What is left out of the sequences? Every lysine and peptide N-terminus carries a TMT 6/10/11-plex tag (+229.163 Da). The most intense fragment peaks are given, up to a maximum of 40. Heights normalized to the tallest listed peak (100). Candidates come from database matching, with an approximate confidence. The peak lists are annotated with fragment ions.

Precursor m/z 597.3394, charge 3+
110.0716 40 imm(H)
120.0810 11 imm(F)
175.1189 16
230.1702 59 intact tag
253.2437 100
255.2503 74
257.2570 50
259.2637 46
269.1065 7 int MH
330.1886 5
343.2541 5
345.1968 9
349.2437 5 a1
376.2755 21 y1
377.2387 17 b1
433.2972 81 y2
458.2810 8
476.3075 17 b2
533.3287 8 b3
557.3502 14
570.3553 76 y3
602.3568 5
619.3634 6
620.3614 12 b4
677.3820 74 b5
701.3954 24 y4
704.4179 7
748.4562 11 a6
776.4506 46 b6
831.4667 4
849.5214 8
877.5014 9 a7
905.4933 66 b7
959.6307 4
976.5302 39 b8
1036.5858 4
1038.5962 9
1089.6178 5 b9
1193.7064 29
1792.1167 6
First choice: FVGSGVEAIMHGK 0.99
Mass error: +0.1 ppm
Share of listed intensity explained: 61%
Cleavages seen: 12 of 12
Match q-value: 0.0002
Residues the ladder does not order: none

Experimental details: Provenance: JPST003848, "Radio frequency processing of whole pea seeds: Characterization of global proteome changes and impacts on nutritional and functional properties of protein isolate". organism=Lathyrus oleraceus subsp. oleraceus. The digestion used trypsin. MS used: Q Exactive.